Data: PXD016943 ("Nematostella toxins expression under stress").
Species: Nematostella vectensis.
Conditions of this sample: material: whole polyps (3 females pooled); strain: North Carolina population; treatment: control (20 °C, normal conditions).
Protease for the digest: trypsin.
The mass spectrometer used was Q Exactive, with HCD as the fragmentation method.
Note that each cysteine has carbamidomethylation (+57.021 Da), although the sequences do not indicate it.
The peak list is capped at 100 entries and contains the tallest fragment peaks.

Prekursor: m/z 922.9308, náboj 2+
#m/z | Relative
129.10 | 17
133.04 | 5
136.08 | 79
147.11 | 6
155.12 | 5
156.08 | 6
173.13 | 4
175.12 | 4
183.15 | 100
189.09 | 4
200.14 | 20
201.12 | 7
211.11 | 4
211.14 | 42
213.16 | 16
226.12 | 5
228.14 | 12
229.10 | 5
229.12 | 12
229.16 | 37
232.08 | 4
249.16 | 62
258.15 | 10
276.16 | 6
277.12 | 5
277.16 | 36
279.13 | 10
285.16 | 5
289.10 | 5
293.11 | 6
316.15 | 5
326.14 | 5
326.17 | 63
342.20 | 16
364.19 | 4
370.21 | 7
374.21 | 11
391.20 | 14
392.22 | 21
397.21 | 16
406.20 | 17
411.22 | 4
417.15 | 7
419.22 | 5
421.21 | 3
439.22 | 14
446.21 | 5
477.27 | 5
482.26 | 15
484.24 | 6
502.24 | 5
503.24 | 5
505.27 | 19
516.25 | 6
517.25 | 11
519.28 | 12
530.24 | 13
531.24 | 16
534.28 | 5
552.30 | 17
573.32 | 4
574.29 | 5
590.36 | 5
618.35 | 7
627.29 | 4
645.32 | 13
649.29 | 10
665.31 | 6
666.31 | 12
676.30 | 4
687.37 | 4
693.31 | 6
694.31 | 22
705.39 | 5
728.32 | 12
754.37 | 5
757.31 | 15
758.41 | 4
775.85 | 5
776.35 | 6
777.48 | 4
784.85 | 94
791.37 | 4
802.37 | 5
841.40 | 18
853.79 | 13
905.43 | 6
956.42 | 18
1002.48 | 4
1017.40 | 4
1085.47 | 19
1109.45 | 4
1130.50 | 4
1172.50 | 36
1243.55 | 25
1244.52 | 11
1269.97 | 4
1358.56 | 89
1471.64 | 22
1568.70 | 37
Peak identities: 147.11 [y1+ +K], 276.16 [y2+ +E], 439.22 [y3+ +Y], 552.30 [y4+ +L], 754.37 [y6+ +SD], 841.40 [y7+ +S], 956.42 [y8+ +D], 1085.47 [y9+ +E], 1172.50 [y10+ +S], 1243.55 [y11+ +A], 1358.56 [y12+ +D], 1471.64 [y13+ +I], 1568.70 [y14+ +P], 784.85 [y14++], 277.16 [b2+ +YL], 374.21 [b3+ +P], 129.10 [y1-H2O+], 258.15 [y2-H2O+], 421.21 [y3-H2O+], 775.85 [y14-H2O++], 776.35 [y14-NH3++], 249.16 [a2+], 183.15 [LP-CO internal], 201.12 [ID-CO internal], 211.14 [LP internal], 229.12 [ID internal], 293.11 [YE internal], 316.15 [SDL internal], 326.17 [PID internal], 397.21 [PIDA internal], 406.20 [LYE internal], 484.24 [PIDAS internal], 136.08 [imm(Y)]
Candidate: YLPIDASEDSSDLYEK
How sure: 0.99
PTMs: none | Monoisotopic mass: 1843.8364 Da | Matched intensity: 62% | Backbone bonds with an ion: 13 of 15 | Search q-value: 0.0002 | Organism: Nematostella vectensis | Precursor neutral mass: 1843.847 Da